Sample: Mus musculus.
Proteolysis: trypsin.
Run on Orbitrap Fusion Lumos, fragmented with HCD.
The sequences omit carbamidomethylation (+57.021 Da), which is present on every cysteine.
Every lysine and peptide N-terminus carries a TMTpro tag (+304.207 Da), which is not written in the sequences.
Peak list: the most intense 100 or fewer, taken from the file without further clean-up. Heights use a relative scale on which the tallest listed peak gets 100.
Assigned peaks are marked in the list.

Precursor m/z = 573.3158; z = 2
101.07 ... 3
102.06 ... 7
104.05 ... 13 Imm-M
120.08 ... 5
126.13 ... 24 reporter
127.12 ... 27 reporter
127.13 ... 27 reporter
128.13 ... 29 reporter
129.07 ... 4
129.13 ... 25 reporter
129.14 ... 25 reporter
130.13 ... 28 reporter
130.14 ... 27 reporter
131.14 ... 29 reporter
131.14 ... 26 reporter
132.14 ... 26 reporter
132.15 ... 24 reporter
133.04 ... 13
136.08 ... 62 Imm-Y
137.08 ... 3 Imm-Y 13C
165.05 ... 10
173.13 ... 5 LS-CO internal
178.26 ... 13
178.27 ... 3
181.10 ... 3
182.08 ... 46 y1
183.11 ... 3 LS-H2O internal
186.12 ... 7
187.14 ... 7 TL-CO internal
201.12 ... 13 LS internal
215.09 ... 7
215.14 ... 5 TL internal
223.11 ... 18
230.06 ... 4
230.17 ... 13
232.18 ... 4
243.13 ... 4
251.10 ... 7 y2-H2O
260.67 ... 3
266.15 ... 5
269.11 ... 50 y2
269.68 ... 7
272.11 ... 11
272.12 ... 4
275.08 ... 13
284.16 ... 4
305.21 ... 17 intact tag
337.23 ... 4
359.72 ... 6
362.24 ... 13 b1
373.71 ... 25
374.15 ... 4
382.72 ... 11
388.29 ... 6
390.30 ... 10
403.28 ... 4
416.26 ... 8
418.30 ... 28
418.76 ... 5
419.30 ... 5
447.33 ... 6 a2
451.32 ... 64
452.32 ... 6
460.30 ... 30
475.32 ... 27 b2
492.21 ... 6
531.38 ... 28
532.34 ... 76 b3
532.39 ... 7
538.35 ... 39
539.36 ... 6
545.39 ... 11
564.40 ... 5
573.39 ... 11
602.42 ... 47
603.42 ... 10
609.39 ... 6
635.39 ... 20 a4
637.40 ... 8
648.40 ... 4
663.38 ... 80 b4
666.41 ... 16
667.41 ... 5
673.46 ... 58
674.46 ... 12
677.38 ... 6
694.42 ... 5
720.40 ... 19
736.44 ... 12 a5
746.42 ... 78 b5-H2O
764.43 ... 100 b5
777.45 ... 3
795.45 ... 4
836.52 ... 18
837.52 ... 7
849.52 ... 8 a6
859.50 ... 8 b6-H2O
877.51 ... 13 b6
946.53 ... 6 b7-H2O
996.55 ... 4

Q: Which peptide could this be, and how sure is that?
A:
* GLGMTLSY 99%

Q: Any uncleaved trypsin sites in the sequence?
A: None present.

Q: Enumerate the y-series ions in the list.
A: y1 and y2.

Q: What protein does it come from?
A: NADH dehydrogenase [ubiquinone] iron-sulfur protein 8, mitochondrial (Ndufs8, Q8K3J1), residues 69 to 76.